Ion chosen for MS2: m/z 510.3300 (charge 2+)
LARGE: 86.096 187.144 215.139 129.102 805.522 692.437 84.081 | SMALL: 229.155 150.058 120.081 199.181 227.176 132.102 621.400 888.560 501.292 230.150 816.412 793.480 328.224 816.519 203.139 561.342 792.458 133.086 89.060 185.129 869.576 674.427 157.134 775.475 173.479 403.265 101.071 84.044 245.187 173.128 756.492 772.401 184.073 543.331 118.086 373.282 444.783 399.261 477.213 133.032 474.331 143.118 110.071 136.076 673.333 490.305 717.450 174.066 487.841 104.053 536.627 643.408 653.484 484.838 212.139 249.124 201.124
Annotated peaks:
y_1	132.102
y_2	245.187
y_3	373.282
y_4	474.331
y_5	621.400
y_6	692.437
y_7	805.522
y_7++	403.265
b_2	215.139
b_3	328.224
b_4	399.261
b_7	775.475
b_8	888.560
b_8++	444.783
y_2-H2O	227.176
y_4-NH3++	229.155
y_6-H2O	674.427
a_2	187.144
internal-IA-CO	157.134
internal-IA	185.129
internal-TK-H2O	212.139
internal-TK	230.150
internal-FT	249.124
internal-FTKL	490.305
K-NH3 immonium	84.081
L/I immonium	86.096
F immonium	120.081
Leading candidate: TLIAFTKLL
Posterior probability: 99%
Formula: C50H86N10O12; Precursor mass error: +2.7 ppm; Cleavages seen: 7 of 8; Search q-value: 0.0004; Protein: Mediator of RNA polymerase II transcription subunit 14 (MED14, O60244); Residues: 1298-1306; Protein's organism: Homo sapiens; Precursor neutral mass: 1018.645 Da; Order not shown by the fragments: T1-L2

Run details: The sample was taken from Homo sapiens. Experimental condition: run type: fraction series; strain: SK-N-MC expressing HLA-A*02:01; material: cells; health: Ewing sarcoma; treatment: interferon gamma; dose: 100 IU/mL; time: 24 h; extract: HLA class I peptides (bb7.2 immunoprecipitation); fraction: 3. Note that the peptides were measured with no protease digestion. Fragmentation: HCD; instrument: Orbitrap Fusion.